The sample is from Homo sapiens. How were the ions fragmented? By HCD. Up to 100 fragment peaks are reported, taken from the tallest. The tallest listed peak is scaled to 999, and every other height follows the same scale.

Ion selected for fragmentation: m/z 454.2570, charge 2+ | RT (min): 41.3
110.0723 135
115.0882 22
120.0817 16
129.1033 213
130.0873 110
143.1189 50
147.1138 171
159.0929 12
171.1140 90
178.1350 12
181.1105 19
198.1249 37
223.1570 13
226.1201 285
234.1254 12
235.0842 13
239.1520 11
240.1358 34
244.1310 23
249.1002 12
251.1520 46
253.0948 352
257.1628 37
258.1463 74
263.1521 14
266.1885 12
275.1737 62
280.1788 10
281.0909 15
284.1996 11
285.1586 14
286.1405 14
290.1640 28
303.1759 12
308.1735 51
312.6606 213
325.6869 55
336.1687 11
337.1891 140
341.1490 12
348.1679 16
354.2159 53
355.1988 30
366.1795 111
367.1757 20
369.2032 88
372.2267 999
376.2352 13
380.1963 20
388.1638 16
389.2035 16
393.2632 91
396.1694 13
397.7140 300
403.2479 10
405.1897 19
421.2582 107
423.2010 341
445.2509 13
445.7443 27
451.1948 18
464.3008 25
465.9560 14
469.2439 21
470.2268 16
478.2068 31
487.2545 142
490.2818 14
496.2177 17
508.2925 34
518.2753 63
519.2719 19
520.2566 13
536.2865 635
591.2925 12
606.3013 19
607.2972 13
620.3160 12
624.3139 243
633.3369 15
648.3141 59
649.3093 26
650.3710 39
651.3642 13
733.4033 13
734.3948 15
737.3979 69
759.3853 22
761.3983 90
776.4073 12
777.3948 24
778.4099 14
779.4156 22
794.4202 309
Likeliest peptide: IGLHDPQK
Estimated confidence: secure
Other candidates: n/a
Chemical formula: C40H66N12O12
Share of listed intensity explained: 86%
Cleavages seen: 7 of 7
Protein match: Regenerating islet-derived protein 4 (REG4, Q9BYZ8)
Order taken from the database: none
Explained peaks: imm H 110.07, y1-H2O 129.10, y1-NH3 130.09, a2 143.12, y1 147.11, b2 171.11, int. PQ-CO 198.12, int. LH-CO 223.16, int. PQ 226.12, y4++ 244.13, int. LH 251.15, int. HD 253.09, y2-H2O 257.16, y2-NH3 258.15, b3-H2O 266.19, y2 275.17, b3 284.20, int. GLH 308.17, y5++ 312.66, int. DPQ 341.15, y3-H2O 354.22, y3-NH3 355.20, int. LHD 366.18, y6++ 369.20, y3 372.23, y7-NH3++ 389.20, a4 393.26, y7++ 397.71, b4-H2O 403.25, b4 421.26, int. GLHD 423.20, prec-H2O++ 445.25, prec-NH3++ 445.74, y4-H2O 469.24, y4-NH3 470.23, int. HDPQ 478.21, y4 487.25, a5 508.29, b5-H2O 518.28, b5 536.29, y5-H2O 606.30, y5 624.31, b6 633.34, a7 733.40, y6 737.40, b7 761.40, y7-H2O 776.41, y7-NH3 777.39, y7 794.42